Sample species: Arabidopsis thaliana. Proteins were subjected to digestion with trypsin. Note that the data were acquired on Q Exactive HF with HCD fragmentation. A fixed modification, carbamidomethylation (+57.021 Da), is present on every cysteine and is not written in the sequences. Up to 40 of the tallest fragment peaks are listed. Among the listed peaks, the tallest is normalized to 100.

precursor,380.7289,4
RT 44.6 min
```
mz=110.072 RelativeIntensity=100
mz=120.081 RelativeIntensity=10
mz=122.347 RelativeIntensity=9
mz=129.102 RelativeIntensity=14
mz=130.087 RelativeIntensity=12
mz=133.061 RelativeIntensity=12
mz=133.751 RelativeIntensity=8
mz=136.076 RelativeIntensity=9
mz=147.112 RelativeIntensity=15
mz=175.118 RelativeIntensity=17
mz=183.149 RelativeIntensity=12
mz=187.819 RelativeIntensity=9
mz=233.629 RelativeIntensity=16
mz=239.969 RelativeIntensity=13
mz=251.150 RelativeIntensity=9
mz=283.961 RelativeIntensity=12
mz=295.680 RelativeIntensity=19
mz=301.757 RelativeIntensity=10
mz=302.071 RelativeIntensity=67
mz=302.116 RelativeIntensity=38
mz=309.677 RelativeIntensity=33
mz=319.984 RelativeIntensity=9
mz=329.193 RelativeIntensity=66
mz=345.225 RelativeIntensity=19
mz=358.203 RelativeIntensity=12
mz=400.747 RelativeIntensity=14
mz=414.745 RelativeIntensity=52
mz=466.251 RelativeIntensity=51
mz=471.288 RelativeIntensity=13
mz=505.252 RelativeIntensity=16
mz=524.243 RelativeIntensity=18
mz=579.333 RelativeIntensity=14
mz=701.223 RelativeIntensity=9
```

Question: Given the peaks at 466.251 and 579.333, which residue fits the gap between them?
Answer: A difference of 113.082 is observed; it matches leucine or isoleucine (L/I), residue mass 113.084.

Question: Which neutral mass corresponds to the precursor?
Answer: 1518.886 Da, from (m/z − 1.00728) × 4.

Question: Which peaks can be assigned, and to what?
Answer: y(1) (175.118), y(3) (329.193), y(4) (466.251), y(4)(2+) (233.629), y(5) (579.333), b(5)(2+) (309.677), b(6)(2+) (358.203), b(7)(2+) (414.745), b(8)(2+) (471.288), internal LH (251.150), imm(H) (110.072)

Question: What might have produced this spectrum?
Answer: HRVPQPLILHGPR
ID confidence: confident, 99%
Alternatives: n/a

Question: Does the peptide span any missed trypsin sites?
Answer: 1 missed, following R2.

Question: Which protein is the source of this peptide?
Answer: Embryo defective 1381 (AN1_LOCUS9551, A0A654EXT0), residues 25 to 37; it is shared, with other genes numbering 4.

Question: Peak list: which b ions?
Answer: b5, b6, b7 and b8.